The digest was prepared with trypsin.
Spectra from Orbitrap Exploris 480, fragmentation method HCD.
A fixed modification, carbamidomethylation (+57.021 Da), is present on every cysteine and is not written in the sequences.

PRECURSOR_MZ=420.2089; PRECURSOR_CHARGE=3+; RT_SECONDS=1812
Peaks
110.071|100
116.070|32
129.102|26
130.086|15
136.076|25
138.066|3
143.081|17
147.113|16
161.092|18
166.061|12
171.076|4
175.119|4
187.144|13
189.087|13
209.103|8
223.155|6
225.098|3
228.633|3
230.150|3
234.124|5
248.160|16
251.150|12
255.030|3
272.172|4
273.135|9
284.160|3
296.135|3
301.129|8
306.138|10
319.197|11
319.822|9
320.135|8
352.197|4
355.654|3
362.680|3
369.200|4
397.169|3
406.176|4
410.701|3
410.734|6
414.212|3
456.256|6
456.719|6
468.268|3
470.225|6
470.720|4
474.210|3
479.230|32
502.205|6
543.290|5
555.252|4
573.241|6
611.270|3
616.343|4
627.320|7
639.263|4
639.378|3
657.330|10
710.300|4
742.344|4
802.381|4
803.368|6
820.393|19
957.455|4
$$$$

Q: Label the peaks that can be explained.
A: 147.11 is y1 | 248.16 is y2 | 319.20 is y3 | 456.26 is y4 | 228.63 is y4 2+ | 543.29 is y5 | 657.33 is y6 | 820.39 is y7 | 410.70 is y7 2+ | 957.46 is y8 | 479.23 is y8 2+ | 319.82 is y8 3+ | 189.09 is b2 | 803.37 is b7 | 470.72 is b8 2+ | 129.10 is y1-H2O | 130.09 is y1-NH3 | 230.15 is y2-H2O | 116.07 is y2-NH3 2+ | 802.38 is y7-H2O | 470.23 is y8-H2O 2+ | 171.08 is b2-H2O | 284.16 is b3-H2O | 161.09 is a2 | 209.10 is int(HA) | 223.16 is int(IH-CO) | 225.10 is int(SH) | 251.15 is int(IH) | 273.14 is int(HY-CO) | 296.14 is int(SHA) | 301.13 is int(HY) | 352.20 is int(TIH) | 414.21 is int(IHY) | 502.21 is int(HYNS) | 110.07 is H immonium | 136.08 is Y immonium

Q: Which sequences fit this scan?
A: STIHYNSHATK (99%)